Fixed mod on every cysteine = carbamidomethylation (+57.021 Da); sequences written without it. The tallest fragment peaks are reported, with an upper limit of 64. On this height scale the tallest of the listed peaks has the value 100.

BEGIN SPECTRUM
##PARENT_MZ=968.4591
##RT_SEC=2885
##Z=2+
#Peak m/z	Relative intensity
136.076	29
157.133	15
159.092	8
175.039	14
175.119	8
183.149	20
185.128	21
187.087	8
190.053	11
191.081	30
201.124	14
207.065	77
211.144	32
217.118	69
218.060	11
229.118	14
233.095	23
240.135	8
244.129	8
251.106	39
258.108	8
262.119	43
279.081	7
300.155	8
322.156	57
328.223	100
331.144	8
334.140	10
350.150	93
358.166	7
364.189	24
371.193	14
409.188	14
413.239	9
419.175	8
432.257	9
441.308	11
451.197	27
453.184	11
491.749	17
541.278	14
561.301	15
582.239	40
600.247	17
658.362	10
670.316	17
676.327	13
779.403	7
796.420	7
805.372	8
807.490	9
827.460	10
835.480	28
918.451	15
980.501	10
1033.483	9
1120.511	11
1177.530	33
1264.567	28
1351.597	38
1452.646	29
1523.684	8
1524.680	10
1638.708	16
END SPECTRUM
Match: ALIDATSSGSDLEDESGIR
Probability: 0.99
Next best: nothing close
Calculated monoisotopic mass: 1934.9069 Da; Bonds covered: 15 of 18; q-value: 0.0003; Observed mass: 1934.904 Da; Residues the ladder does not order: A1-L2, S16-I18
Labelled peaks: 157.133 -> a2 | 175.119 -> y1 | 185.128 -> b2 | 300.155 -> int IDA | 413.239 -> b4 | 432.257 -> y4 | 561.301 -> y5 | 676.327 -> y6 | 805.372 -> y7 | 918.451 -> y8 | 1033.483 -> y9 | 1120.511 -> y10 | 1177.530 -> y11 | 1264.567 -> y12 | 1351.597 -> y13 | 1452.646 -> y14 | 1523.684 -> y15 | 1524.680 -> y15 isotope | 1638.708 -> y16

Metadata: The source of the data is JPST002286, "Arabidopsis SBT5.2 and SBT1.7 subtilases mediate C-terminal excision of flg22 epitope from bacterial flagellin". Conditions of this sample: organism: Arabidopsis thaliana; strain: Columbia; material: leaf apoplastic fluid; genotype: wild type; extract: Lys-C/trypsin digest. enzyme=trypsin. MS instrument: Q Exactive | fragmentation: HCD.